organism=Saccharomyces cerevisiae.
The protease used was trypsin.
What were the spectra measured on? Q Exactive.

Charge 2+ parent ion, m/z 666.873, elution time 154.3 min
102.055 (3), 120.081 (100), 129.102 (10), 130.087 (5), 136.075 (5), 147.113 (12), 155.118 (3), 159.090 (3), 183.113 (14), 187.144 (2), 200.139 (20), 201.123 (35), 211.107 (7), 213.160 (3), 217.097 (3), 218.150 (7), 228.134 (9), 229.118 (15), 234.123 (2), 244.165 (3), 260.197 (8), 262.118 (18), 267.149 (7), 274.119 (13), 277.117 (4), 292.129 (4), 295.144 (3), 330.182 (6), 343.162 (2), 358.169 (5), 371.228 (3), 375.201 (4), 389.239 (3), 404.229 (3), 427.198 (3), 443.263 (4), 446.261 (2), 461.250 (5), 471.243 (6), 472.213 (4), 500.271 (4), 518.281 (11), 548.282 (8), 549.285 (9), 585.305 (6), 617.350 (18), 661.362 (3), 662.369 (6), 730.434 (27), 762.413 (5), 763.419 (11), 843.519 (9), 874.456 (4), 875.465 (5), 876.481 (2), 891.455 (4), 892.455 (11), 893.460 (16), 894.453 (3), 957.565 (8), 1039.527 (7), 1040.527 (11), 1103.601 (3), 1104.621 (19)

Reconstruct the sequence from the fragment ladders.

The precursor is at m/z 666.873, its charge is 2+, and its neutral mass is 1331.731 Da.

The y series goes from the C-terminus, and its starting value is water plus a proton (19.018):
y1 147.113: +128.095 = K
y2 260.197: +113.084 = L/I
y3 389.239: +129.042 = E
y4 518.281: +129.042 = E
y5 617.350: +99.069 = V
y6 730.434: +113.084 = L/I
y7 843.519: +113.085 = L/I
y8 957.565: +114.046 = N
y9 1104.621: +147.056 = F
MH+ minus the last y ion: 228.12 = possibly D + L/I, or E + V (order not shown)

These steps get as far as [228.12]FNLLVEELK, leaving the gaps open. L = Leu or Ile.

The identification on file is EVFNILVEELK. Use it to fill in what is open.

Gap 228.12 -> EV (228.111)
Whole peptide: calculated 1331.734 Da, measured 1331.731.

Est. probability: 0.99
Fragment annotation:
* 102.06 = a1
* 120.08 = immonium F
* 129.10 = y1-H2O
* 130.09 = y1-NH3
* 147.11 = y1
* 200.14 = internal NI-CO
* 201.12 = a2
* 211.11 = b2-H2O
* 213.16 = internal LV
* 228.13 = internal NI
* 229.12 = b2
* 234.12 = internal FN-CO
* 260.20 = y2
* 262.12 = internal FN
* 371.23 = y3-H2O
* 375.20 = internal FNI
* 389.24 = y3
* 471.24 = internal LVEE
* 500.27 = y4-H2O
* 518.28 = y4
* 585.31 = b5-H2O
* 617.35 = y5
* 730.43 = y6
* 843.52 = y7
* 957.57 = y8
* 1104.62 = y9
Likely co-fragmented peptide: GSFFETLSGWAK, charge 2, m/z 665.33; its peaks: y2 218.15, b3 292.13, y3 404.23, y4 461.25, y5 548.28, y6 661.36, y7 762.41, y8 891.46